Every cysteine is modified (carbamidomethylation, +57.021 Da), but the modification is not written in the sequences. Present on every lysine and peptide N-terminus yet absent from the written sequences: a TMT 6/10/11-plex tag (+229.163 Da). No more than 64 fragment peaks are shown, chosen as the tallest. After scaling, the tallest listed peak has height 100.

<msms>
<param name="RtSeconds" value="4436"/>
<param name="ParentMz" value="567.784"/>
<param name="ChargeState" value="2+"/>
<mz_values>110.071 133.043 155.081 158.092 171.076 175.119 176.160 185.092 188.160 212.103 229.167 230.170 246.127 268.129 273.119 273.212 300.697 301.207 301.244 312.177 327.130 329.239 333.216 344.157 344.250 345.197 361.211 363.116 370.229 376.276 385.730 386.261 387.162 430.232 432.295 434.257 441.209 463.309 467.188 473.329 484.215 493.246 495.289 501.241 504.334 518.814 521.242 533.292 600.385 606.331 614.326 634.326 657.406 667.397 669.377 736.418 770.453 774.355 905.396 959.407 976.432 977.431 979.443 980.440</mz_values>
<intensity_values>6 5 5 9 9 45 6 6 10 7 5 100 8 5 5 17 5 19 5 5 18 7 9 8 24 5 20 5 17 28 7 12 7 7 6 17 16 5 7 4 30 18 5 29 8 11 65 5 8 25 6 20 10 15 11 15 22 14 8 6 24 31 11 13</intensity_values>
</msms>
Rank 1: MCIPGGDR [98%]
Chemical formula: C43[13C]4H80N13[15N]O14S2; Share of listed intensity explained: 47%; Bond coverage: 4 of 7; Source protein: Testin (TES, Q2QLE3); Location: 206-213
Peak labels:
immonium C(cam) 133.043
y(1)-NH3 158.092
y(1) 175.119
int. PGG 212.103
whole tag 230.170
y(2)-NH3 273.119
int. PGGD 327.130
a(1) 333.216
b(1) 361.211
y(4)-NH3 387.162
y(5)-NH3 484.215
a(2) 493.246
y(5) 501.241
b(2) 521.242
a(3) 606.331
y(6) 614.326
b(3) 634.326
y(7) 774.355

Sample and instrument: Origin (species): Sus scrofa domesticus. Recorded for this sample: material: lung tissue; tmt mix: control and hydrogen sulfide inhalation lung samples; fraction: fraction 4. The proteins underwent trypsin digestion. Run on Orbitrap Fusion Lumos, fragmented with HCD.